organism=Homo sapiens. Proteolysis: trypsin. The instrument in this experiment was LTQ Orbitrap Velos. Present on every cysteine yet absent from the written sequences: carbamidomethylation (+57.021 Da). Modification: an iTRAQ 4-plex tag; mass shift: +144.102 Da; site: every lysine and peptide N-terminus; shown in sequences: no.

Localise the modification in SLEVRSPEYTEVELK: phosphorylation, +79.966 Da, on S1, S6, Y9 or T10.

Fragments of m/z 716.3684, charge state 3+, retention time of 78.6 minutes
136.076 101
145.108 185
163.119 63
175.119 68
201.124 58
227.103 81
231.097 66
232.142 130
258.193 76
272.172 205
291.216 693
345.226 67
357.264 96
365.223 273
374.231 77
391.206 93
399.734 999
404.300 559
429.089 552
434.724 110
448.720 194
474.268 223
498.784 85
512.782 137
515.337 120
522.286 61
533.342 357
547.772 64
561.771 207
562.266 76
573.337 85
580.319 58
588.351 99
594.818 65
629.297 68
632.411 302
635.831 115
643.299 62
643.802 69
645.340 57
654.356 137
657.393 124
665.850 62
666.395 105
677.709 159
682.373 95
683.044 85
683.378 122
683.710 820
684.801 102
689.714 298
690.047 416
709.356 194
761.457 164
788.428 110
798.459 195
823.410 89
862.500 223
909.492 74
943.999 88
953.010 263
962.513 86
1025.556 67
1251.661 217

It is S6, and not Y9, that fits b6 2+ at 448.720, b8 2+ at 561.771 and y9 at 1251.661. A modification at S6 accounts for b8 2+ at 561.771, y6 at 862.500 and y9 at 1251.661, whereas one at T10 does not. The fragment evidence, b1 at 232.142, b5 2+ at 365.223 and b3 at 474.268, agrees with S6 but not with S1. SLEVRS(ph)PEYTEVELK, modified at S6.

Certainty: very strong, 99%
Fragment annotation: 136.076: imm(Y), 145.108: cleaved tag, 227.103: internal-PE, 231.097: internal-TE, 232.142: b1, 291.216: y1, 345.226: b2, 365.223: b5 2+, 399.734: b6-H3PO4 2+, 404.300: y2, 448.720: b6 2+, 474.268: b3, 512.782: b8-H3PO4 2+, 515.337: y3-H2O, 533.342: y3, 561.771: b8 2+, 562.266: b8 2+ isotope, 573.337: b4, 632.411: y4, 643.299: b9 2+, 643.802: b9 2+ isotope, 683.710: precursor-H3PO4 3+, 709.356: b11-H3PO4 2+, 761.457: y5, 788.428: y12-H3PO4 2+, 798.459: b6-H3PO4, 823.410: b13-H3PO4 2+, 862.500: y6, 909.492: y14-H3PO4 2+, 1025.556: y7, 1251.661: y9